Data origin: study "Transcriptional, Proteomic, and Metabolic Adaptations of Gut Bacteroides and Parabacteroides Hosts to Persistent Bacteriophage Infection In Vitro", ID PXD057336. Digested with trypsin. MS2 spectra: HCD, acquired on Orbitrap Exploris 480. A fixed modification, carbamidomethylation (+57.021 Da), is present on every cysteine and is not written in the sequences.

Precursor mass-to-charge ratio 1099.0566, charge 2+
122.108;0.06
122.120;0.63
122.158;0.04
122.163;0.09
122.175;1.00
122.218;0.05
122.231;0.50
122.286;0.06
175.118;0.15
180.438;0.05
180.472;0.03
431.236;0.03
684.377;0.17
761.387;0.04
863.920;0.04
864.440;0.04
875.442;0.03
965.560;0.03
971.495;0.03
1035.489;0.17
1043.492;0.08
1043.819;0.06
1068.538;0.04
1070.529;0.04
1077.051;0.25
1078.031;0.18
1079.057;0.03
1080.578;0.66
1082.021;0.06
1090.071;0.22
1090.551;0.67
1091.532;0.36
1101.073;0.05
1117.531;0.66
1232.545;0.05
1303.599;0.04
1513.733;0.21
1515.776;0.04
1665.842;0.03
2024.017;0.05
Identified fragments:
* 175.12 = y1
* 431.24 = y4
* 761.39 = y7
* 875.44 = y8
* 1117.53 = y10
* 1232.55 = y11
* 1303.60 = y12
* 1513.73 = y14
* 863.92 = y16(2+)
* 684.38 = b7
* 965.56 = b10
* 1080.58 = b11
* 1665.84 = b16
* 1090.55 = parent-NH3(2+)
Possible sequences:
1. LTAANGRPIADNQNTQTAGQR (99%)
Formula: C88H149N33O33; Calculated monoisotopic mass: 2196.0996 Da; Precursor error: -0.4 ppm; Matched intensity: 40%; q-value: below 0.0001; Neutral mass: 2196.099 Da; Order taken from the database: L1-N5, G6-R7, P8-I9, N12-Q13, T15-Q16, A18-Q20